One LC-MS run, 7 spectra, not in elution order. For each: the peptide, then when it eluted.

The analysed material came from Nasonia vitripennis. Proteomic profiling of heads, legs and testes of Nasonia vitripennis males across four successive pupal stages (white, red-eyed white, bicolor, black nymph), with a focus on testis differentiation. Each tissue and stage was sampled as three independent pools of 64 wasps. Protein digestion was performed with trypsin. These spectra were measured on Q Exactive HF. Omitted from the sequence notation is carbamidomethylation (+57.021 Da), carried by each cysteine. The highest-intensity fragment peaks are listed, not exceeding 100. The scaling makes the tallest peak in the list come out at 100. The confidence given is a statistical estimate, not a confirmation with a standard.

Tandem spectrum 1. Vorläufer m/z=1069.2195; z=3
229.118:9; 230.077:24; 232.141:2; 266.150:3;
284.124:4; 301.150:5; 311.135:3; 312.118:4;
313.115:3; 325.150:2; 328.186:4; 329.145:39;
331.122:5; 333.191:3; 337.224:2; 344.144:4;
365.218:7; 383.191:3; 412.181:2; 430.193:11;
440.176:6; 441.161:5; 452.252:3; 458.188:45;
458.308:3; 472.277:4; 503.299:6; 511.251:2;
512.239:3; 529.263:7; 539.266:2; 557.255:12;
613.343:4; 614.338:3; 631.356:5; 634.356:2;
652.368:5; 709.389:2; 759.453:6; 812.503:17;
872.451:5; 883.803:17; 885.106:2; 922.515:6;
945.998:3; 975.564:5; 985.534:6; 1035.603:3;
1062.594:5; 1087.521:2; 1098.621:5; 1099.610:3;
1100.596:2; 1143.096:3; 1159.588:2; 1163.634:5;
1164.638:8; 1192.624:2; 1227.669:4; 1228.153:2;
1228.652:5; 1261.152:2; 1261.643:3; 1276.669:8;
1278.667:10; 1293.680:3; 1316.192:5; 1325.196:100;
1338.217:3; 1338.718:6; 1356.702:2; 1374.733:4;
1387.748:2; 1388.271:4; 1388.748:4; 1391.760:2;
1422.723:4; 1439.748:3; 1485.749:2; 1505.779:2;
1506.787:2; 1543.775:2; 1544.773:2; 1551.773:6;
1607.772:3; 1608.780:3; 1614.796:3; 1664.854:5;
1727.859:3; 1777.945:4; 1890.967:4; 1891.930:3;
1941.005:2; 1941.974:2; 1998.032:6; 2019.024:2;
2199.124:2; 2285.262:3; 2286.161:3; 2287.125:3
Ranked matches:
#1 NDVEVPPAVSSLGYLLEEEELYKQGLWK (0.99)
Fragment matches:
333.191,y2
503.299,y4
631.356,y5
759.453,y6
922.515,y7
1035.603,y8
1164.638,y9
1293.680,y10
1422.723,y11
1551.773,y12
1664.854,y13
1777.945,y14
1941.005,y15
1998.032,y16
1143.096,y19++
1192.624,y20++
1228.153,y21++
1276.669,y22++
1325.196,y23++
1374.733,y24++
230.077,b2
329.145,b3
458.188,b4
557.255,b5
614.338,y5-NH3
1316.192,y23-H2O++
311.135,b3-H2O
312.118,b3-NH3
440.176,b4-H2O
441.161,b4-NH3
301.150,a3
430.193,a4
529.263,a5
229.118,int. VE
266.150,int. PPA
328.186,int. VEV
344.144,int. DVE
365.218,int. VPPA
452.252,int. PPAVS
1228.652,y21++ 13C
RT (min): 87.1

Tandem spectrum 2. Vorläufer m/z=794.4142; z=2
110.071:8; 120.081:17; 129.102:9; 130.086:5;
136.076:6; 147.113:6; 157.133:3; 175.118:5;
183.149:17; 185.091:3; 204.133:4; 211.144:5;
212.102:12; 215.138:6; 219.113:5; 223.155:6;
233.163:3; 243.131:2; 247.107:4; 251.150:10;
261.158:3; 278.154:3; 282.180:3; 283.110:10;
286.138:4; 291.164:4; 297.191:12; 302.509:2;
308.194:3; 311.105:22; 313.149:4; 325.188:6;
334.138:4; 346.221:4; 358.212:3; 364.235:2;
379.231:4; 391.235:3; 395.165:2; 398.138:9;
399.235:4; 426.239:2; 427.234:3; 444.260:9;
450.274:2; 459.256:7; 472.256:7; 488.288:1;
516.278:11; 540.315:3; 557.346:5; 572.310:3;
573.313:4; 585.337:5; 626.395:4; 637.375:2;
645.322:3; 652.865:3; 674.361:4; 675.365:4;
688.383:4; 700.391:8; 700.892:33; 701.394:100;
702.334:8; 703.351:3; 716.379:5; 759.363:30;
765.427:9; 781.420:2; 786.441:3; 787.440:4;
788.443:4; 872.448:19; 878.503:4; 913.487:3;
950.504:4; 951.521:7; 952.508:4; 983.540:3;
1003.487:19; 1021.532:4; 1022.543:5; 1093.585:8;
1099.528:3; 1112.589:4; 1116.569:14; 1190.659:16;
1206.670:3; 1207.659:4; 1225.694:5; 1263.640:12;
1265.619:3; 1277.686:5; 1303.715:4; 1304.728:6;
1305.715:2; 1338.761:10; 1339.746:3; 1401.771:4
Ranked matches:
#1 GGPIFLMIGGEGPASGK (0.99)
Fragment matches:
147.113,y1
204.133,y2
291.164,y3
459.256,y5
516.278,y6
645.322,y7
702.334,y8
759.363,y9
872.448,y10
1003.487,y11
1116.569,y12
1263.640,y13
212.102,b3
325.188,b4
472.256,b5
585.337,b6
716.379,b7
129.102,y1-H2O
130.086,y1-NH3
297.191,a4
444.260,a5
557.346,a6
688.383,a7
313.149,int. GPAS
358.212,int. PIF
120.081,imm F
Likely interfering peptide: M(ox)YSPSQIGAFVLMK [z=2] - y2 278.154, b2 311.105, y3 391.235, b3 398.138, y5 637.375, y7 765.427, y11 1190.659, y12 1277.686
RT (min): 80.5

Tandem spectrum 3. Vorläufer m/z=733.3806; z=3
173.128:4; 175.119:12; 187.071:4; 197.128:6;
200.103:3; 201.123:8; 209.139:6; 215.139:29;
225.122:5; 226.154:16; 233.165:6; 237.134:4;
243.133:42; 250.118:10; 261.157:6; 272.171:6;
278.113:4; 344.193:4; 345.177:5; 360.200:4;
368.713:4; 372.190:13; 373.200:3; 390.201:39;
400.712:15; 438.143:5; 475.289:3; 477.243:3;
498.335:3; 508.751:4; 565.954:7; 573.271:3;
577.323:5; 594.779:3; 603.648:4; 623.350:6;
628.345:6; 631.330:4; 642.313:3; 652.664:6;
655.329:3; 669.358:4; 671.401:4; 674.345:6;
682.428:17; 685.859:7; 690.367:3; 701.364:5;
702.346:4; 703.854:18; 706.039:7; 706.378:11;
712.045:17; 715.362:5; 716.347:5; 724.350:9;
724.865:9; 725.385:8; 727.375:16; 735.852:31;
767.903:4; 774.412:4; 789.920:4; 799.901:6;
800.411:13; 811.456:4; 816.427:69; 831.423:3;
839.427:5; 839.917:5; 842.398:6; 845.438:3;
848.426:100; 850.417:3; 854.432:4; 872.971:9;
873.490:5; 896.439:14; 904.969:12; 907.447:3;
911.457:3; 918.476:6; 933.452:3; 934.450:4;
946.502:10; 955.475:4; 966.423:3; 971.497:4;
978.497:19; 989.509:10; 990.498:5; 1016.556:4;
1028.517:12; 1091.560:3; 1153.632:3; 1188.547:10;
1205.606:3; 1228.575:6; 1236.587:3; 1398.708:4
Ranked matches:
#1 ELFLPKPVEETDQPM(ox)RPR (0.99)
Fragment matches:
175.119,y1
272.171,y2
800.411,y6
400.712,y6++
508.751,y8++
573.271,y9++
735.852,y12++
799.901,y13++
848.426,y14++
904.969,y15++
603.648,y15+++
978.497,y16++
690.367,y17+++
243.133,b2
390.201,b3
1398.708,b12
655.329,y5-NH3
368.713,y6-CH4SO++
703.854,y12-CH4SO++
767.903,y13-CH4SO++
816.427,y14-CH4SO++
839.427,y14-H2O++
839.917,y14-NH3++
872.971,y15-CH4SO++
946.502,y16-CH4SO++
225.122,b2-H2O
372.190,b3-H2O
955.475,b16-NH3++
215.139,a2
712.045,precursor-CH4SO+++
727.375,precursor-H2O+++
197.128,int. PV
226.154,int. PK
233.165,int. LF-CO
261.157,int. LF
Likely interfering peptide: NYCGCEPSPLLR [z=2] - b2 278.113, b3 438.143, y4 498.335, y8 971.497, y9 1028.517, y10 1188.547
RT (min): 47.6

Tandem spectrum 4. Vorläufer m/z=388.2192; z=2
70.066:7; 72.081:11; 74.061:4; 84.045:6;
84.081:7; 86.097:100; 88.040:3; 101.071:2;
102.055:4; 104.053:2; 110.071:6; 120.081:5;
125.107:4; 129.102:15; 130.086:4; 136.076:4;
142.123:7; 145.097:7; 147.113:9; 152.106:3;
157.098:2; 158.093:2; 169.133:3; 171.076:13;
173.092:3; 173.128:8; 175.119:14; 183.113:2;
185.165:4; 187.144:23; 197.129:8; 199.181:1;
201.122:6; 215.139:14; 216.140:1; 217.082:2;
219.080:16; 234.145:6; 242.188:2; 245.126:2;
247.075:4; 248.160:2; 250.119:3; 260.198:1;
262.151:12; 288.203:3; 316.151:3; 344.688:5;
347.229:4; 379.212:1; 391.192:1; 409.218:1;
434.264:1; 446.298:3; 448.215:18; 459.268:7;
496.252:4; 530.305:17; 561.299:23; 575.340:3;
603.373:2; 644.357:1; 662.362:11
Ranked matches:
#1 LTLGESR (0.98)
Fragment matches:
175.119,y1
262.151,y2
391.192,y3
448.215,y4
561.299,y5
215.139,b2
158.093,y1-NH3
245.126,y2-NH3
197.129,b2-H2O
187.144,a2
379.212,precursor-H2O++
217.082,int. ES
74.061,imm T
84.045,imm E-H2O
86.097,imm L/I
102.055,imm E
216.140,b2 13C
RT (min): 25.4

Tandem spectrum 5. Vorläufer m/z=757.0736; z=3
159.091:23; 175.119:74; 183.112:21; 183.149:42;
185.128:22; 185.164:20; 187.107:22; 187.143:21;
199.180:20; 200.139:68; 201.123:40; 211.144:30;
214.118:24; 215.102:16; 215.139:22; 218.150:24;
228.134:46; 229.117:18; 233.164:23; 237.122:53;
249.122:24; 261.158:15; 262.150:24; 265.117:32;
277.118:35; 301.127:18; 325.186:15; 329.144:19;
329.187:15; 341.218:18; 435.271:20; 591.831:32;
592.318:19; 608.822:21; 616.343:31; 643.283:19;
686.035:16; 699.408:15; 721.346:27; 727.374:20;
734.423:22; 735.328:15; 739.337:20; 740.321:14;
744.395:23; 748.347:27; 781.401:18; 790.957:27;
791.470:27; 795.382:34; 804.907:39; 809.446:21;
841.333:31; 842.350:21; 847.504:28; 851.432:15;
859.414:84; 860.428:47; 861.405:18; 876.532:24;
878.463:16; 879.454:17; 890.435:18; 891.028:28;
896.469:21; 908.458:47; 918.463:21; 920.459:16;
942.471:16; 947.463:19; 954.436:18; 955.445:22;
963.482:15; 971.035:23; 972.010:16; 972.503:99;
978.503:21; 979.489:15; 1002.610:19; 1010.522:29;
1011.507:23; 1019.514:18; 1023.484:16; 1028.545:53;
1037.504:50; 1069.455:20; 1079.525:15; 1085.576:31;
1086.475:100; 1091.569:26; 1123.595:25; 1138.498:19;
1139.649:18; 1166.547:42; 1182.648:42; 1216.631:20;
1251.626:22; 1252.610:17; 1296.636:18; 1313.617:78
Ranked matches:
#1 VNDCSLINLTHSTAVDILKR (0.99)
Fragment matches:
175.119,y1
1002.610,y9
1139.649,y10
734.423,y13++
790.957,y14++
847.504,y15++
891.028,y16++
971.035,y17++
1028.545,y18++
686.035,y18+++
1085.576,y19++
214.118,b2
329.144,b3
200.139,y3-NH3++
1011.507,b9-H2O
918.463,b17-H2O++
Likely interfering peptide: EFILNSPTLTSYK [z=2] - b2 277.118, y7 809.446, y8 896.469, y9 1010.522, y10 1123.595
RT (min): 72.2

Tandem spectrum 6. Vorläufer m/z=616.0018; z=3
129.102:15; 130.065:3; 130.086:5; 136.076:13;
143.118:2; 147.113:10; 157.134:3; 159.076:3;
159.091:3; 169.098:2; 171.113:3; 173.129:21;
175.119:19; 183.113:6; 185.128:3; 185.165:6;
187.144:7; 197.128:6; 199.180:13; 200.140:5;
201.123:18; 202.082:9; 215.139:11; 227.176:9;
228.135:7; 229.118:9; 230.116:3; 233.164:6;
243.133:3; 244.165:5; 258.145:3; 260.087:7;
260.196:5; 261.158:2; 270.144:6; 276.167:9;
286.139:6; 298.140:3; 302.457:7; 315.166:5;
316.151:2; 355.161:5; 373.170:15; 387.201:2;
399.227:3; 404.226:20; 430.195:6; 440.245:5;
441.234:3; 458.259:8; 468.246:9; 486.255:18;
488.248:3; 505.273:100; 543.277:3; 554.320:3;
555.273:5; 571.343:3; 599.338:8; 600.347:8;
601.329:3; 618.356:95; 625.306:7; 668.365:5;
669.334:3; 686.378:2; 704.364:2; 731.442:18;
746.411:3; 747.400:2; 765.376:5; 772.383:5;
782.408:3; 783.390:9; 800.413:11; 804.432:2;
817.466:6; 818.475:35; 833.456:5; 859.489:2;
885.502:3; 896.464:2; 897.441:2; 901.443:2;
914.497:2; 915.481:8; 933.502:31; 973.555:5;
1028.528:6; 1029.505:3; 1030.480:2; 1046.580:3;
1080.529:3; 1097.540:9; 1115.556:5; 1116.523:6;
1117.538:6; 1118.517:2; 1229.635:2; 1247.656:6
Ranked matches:
#1 LSGDLLSNLDSLITQTR (0.99)
Fragment matches:
175.119,y1
276.167,y2
404.226,y3
505.273,y4
618.356,y5
731.442,y6
818.475,y7
933.502,y8
1046.580,y9
1247.656,y11
201.123,b2
258.145,b3
373.170,b4
486.255,b5
599.338,b6
686.378,b7
800.413,b8
1028.528,b10
1115.556,b11
387.201,y3-NH3
488.248,y4-NH3
600.347,y5-H2O
601.329,y5-NH3
915.481,y8-H2O
1229.635,y11-H2O
183.113,b2-H2O
355.161,b4-H2O
468.246,b5-H2O
668.365,b7-H2O
782.408,b8-H2O
783.390,b8-NH3
896.464,b9-NH3
1097.540,b11-H2O
173.129,a2
458.259,a5
571.343,a6
187.144,int. IT-CO
197.128,int. IT-H2O
199.180,int. LL-CO
200.140,int. NL-CO
202.082,int. SN
215.139,int. IT
227.176,int. LL
228.135,int. NL
229.118,int. DL
260.087,int. SGD
286.139,int. GDL
298.140,int. LDS-H2O
315.166,int. LSN
316.151,int. LDS
399.227,int. GDLL
430.195,int. SNLD
RT (min): 88.6

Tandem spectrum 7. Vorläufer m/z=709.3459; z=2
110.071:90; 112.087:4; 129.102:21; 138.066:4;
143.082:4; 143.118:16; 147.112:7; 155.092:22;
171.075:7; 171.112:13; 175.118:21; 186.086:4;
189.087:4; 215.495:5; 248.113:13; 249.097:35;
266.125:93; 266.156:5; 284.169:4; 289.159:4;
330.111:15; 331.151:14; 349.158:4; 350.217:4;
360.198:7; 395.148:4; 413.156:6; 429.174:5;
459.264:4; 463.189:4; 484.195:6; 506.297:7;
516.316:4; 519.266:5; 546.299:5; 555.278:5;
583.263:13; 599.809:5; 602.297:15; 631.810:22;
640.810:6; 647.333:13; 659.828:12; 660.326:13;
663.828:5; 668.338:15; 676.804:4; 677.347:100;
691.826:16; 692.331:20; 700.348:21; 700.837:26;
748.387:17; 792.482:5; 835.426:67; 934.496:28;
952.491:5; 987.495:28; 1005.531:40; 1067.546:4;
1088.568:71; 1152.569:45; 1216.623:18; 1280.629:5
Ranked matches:
#1 HQM(ox)AVSTTSVANR (0.99)
Fragment matches:
175.118,y1
289.159,y2
360.198,y3
459.264,y4
546.299,y5
748.387,y7
835.426,y8
934.496,y9
1005.531,y10
1152.569,y11
1280.629,y12
640.810,y12++
266.125,b2
413.156,b3
484.195,b4
583.263,b5
1088.568,y11-CH4SO
1216.623,y12-CH4SO
631.810,y12-H2O++
248.113,b2-H2O
249.097,b2-NH3
349.158,b3-CH4SO
395.148,b3-H2O
519.266,b5-CH4SO
677.347,precursor-CH4SO++
700.348,precursor-H2O++
700.837,precursor-NH3++
143.118,int. AV-CO
171.075,int. ST-H2O
171.112,int. AV
186.086,int. AN
189.087,int. ST
110.071,imm H
112.087,imm R-NH3
RT (min): 14.8